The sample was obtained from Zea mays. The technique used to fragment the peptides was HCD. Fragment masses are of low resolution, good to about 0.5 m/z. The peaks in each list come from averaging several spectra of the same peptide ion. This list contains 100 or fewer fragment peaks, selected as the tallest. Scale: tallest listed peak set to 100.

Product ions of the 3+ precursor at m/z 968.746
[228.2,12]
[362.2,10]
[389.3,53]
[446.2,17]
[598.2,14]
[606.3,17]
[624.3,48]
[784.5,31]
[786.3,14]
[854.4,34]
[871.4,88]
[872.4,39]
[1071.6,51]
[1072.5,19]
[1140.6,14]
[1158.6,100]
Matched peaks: 1158.6 y11; 871.4 y8; 1071.6 y10; 872.4 y8 iso1; 854.4 y8-NH3; 784.5 y7; 1072.5 y10 iso1; 1140.6 y11-H2O
Leading candidate: QSSMENIST(ph)PYQGSGVSSLSNDSSFSK [very low, 20%]; alternatively QSSMENIS(ph)TPYQGSGVSSLSNDSSFSK [very low, 10%]; alternatively QSS(ph)MENISTPYQGSGVSSLSNDSSFSK [very low, 10%]; alternatively QS(ph)SMENISTPYQGSGVSSLSNDSSFSK [very low, 10%]
The peaks do not settle the modification site.